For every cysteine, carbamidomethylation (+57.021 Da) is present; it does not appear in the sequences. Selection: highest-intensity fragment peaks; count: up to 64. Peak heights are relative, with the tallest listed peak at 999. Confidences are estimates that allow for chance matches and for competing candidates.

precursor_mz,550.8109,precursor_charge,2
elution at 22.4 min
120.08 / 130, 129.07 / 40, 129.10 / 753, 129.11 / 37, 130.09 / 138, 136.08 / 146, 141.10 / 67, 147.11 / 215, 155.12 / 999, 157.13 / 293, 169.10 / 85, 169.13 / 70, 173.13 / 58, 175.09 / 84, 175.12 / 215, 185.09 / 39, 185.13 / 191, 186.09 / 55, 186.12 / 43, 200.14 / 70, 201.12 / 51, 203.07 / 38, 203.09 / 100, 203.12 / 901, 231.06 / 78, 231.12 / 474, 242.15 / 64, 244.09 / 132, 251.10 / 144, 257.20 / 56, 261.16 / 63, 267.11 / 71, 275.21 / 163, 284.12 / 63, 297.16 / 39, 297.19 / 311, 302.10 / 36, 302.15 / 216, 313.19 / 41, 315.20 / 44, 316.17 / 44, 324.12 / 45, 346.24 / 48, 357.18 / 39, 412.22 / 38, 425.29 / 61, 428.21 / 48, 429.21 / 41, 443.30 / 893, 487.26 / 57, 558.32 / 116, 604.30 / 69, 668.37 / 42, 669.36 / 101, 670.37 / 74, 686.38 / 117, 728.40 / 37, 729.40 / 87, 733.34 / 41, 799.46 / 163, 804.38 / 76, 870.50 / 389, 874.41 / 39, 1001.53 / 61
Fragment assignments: 147.11 = y1 +K, 275.21 = y2 +K, 346.24 = y3 +A, 443.30 = y4 +P, 558.32 = y5 +D, 686.38 = y6 +Q, 799.46 = y7 +L, 870.50 = y8 +A, 1001.53 = y9 +M, 231.12 = b2 +VM, 302.15 = b3 +A, 129.10 = y1-H2O, 130.09 = y1-NH3, 257.20 = y2-H2O, 425.29 = y4-H2O, 668.37 = y6-H2O, 669.36 = y6-NH3, 203.12 = a2, 141.10 = PA-CO internal, 157.13 = AL-CO internal, 169.10 = PA internal, 185.13 = AL internal, 200.14 = AK internal, 242.15 = LQ internal, 244.09 = QD internal, 284.12 = DPA internal, 297.19 = PAK internal, 313.19 = ALQ internal, 316.17 = MAL internal, 357.18 = LQD internal, 428.21 = ALQD internal
Candidate sequences:
- VMALQDPAKK: confident
Elemental formula: C48H85N13O14S
Calculated monoisotopic mass: 1099.6060 Da
Mass error: +1.2 ppm
Explained intensity: 67%
Cleavages seen: 9 of 9
Taxon: Proteus mirabilis
Observed mass: 1099.607 Da
Residues the ladder does not order: none

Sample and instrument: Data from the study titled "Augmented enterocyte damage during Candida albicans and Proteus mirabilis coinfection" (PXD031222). The study covers Candida albicans and Proteus mirabilis HI4320. Recorded for this sample: strain: HI4320; medium: KBM cell culture medium; treatment: none (unconditioned medium); time: 5 h. The protease here was trypsin. Acquired on Q Exactive HF.